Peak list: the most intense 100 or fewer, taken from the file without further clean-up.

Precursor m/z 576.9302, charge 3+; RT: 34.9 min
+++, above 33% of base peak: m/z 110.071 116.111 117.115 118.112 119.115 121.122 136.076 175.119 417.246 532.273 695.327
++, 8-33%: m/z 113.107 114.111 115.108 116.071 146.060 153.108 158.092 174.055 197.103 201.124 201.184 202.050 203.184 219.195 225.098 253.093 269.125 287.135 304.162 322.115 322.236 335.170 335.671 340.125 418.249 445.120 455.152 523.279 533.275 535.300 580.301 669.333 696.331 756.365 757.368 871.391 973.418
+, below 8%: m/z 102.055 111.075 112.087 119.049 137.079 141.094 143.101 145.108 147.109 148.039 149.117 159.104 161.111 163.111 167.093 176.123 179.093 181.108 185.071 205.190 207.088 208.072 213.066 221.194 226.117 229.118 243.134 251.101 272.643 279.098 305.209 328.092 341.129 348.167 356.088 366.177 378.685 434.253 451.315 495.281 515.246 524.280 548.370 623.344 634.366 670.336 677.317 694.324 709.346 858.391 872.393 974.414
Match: [+304.2054]-W[+31.9898]GDYDSHDIER
Reliability: 90%
Modifications: an iTRAQ 8-plex tag on the N-terminus and dioxidation on W1; Calculated mass: 1727.7694 Da; Explained intensity: 77%; Bonds covered: 10 of 10; Stretches of unproven order: none
Identified fragments:
m/z 102.055: Imm-E
m/z 110.071: Imm-H
m/z 111.075: Imm-H isotope
m/z 112.087: Imm-R-NH3
m/z 113.107: reporter
m/z 114.111: reporter
m/z 115.108: reporter
m/z 116.111: reporter
m/z 117.115: reporter
m/z 118.112: reporter
m/z 119.115: reporter
m/z 121.122: reporter
m/z 136.076: Imm-Y
m/z 137.079: Imm-Y isotope
m/z 158.092: y1-NH3
m/z 175.119: y1
m/z 176.123: y1 isotope
m/z 197.103: int SH-CO
m/z 201.124: int DI-CO
m/z 207.088: int SH-H2O
m/z 225.098: int SH
m/z 229.118: int DI
m/z 243.134: int IE
m/z 251.101: int DY-CO
m/z 253.093: int HD
m/z 279.098: int DY
m/z 287.135: y2-NH3
m/z 304.162: y2
m/z 305.209: cleaved tag
m/z 322.115: int DSH-H2O
m/z 335.170: y5 2+
m/z 335.671: y5 2+ isotope
m/z 340.125: int DSH
m/z 341.129: int DSH isotope
m/z 366.177: int HDI
m/z 378.685: y6 2+
m/z 417.246: y3
m/z 418.249: y3 isotope
m/z 455.152: int DSHD
m/z 515.246: y4-NH3
m/z 523.279: b1
m/z 524.280: b1 isotope
m/z 532.273: y4
m/z 533.275: y4 isotope
m/z 580.301: b2
m/z 669.333: y5
m/z 670.336: y5 isotope
m/z 677.317: b3-H2O
m/z 695.327: b3
m/z 696.331: b3 isotope
m/z 756.365: y6
m/z 757.368: y6 isotope
m/z 858.391: b4
m/z 871.391: y7
m/z 872.393: y7 isotope
m/z 973.418: b5
m/z 974.414: b5 isotope

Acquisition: Sample organism: Rattus rattus. Sample details: material: INS-1E insulinoma cells; strain: INS-1E. Protein digestion was performed with trypsin. How were the spectra acquired? On LTQ Orbitrap Velos, using HCD.